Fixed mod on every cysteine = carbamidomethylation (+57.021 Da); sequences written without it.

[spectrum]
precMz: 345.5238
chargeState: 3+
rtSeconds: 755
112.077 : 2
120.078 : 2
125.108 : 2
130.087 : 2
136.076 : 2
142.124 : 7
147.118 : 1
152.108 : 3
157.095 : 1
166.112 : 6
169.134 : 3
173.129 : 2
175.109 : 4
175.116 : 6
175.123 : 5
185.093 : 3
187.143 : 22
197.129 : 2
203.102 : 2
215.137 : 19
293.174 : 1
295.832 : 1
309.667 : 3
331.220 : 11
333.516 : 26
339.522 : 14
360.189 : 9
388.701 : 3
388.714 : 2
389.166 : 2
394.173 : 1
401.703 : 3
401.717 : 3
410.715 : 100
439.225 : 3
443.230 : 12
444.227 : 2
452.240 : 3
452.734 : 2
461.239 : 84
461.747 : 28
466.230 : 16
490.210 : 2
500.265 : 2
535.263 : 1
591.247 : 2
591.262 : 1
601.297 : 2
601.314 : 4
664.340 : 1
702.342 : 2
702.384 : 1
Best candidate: LTTTTADRR
Match probability: 99%
Mods: none
Molecular formula: C41H75N15O16
Intensity explained: 74%
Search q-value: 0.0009
Residues the ladder does not order: T5-D7
Peak assignments: y(2)^2 (166.112), int(TT-28) (175.109), y(1) (175.116), int(TT-18) (185.093), a(2) (187.143), b(2)-18 (197.129), int(TT) (203.102), b(2) (215.137), y(5)^2 (309.667), y(2) (331.220), prec-18^3 (339.522), y(6)^2 (360.189), int(TTAD) (389.166), y(7)-18^2 (401.717), y(7)^2 (410.715), y(8)-18^2 (452.240), y(8)-17^2 (452.734), y(8)^2 (461.239), y(8)^2+i (461.747), b(5)-18 (500.265), y(5)-17 (601.297), y(6)-17 (702.342)

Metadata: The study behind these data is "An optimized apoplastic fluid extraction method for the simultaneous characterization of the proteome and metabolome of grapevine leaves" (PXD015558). Sample source (organism): Vitis vinifera. Apoplastic fluid from vacuum-infiltrated leaves; proteins precipitated with ammonium acetate in methanol, separated by 1D gel into two fractions, in-gel trypsin digestion; nanoLC425 Eksigent coupled to a TripleTOF 6600, search against NCBI Vitis vinifera. Sample conditions: material: leaf apoplastic fluid; extract: apoplastic proteins, methanol/ammonium acetate precipitated, in-gel trypsin digest. Proteolysis was carried out with trypsin. Spectrometer: TripleTOF 6600.